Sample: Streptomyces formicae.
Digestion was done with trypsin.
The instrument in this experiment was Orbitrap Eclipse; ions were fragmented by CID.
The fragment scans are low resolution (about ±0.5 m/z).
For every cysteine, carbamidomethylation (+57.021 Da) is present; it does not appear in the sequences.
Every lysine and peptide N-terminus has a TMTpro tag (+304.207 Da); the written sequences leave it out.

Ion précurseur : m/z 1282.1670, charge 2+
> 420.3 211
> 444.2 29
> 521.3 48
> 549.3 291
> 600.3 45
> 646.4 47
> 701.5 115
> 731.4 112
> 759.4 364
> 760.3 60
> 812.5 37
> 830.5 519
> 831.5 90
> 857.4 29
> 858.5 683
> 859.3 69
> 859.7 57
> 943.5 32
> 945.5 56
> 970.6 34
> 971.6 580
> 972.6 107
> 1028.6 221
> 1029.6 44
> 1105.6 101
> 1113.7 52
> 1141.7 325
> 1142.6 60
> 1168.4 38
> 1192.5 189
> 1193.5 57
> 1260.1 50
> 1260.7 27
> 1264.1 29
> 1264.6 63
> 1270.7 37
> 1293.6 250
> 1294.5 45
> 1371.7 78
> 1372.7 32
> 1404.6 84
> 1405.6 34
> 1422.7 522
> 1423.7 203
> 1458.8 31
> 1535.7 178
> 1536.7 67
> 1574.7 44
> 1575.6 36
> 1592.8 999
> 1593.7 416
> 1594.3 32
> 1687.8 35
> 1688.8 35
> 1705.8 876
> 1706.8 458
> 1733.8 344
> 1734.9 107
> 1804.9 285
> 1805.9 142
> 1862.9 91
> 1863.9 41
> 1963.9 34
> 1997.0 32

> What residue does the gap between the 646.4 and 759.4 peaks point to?
Gap: 113.0 | Match: leucine or isoleucine (L/I) | Residue mass: 113.1

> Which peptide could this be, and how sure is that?
DEPLVLGIETSCDETGVGIVR
Estimated probability: 99%
Not ruled out: none found

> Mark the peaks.
y4 (444.2), y6 (600.3), y7 (701.5), y8 (830.5), y9 (945.5), y10 (1105.6), y11 (1192.5), y12 (1293.6), y13 (1422.7), y14 (1535.7), y15 (1592.8), y16 (1705.8), y17 (1804.9), b1 (420.3), b2 (549.3), b3 (646.4), b4 (759.4), b5 (858.5), b6 (971.6), b7 (1028.6), b8 (1141.7), b9 (1270.7), b10 (1371.7), b11 (1458.8), b13 (1733.8), b14 (1862.9), b15 (1963.9), y8-H2O (812.5), y13-H2O (1404.6), y15-H2O (1574.7), y16-H2O (1687.8), y19-H2O (1997.0), a2 (521.3), a4 (731.4), a6 (943.5), a8 (1113.7), b4 isotope (760.3), y8 isotope (831.5), b5 isotope (859.3), b6 isotope (972.6), b7 isotope (1029.6), b8 isotope (1142.6), y11 isotope (1193.5), y12 isotope (1294.5), b10 isotope (1372.7), y13 isotope (1423.7), y14 isotope (1536.7), y15 isotope (1593.7), y16 isotope (1706.8), b13 isotope (1734.9), y17 isotope (1805.9), b14 isotope (1863.9)

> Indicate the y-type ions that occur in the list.
y4, y6, y7, y8, y9, y10, y11, y12, y13, y14, y15, y16 and y17.

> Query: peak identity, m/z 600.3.
Ion y6 is the peak at m/z 600.3: the last 6 residues (GVGIVR), charge 1+.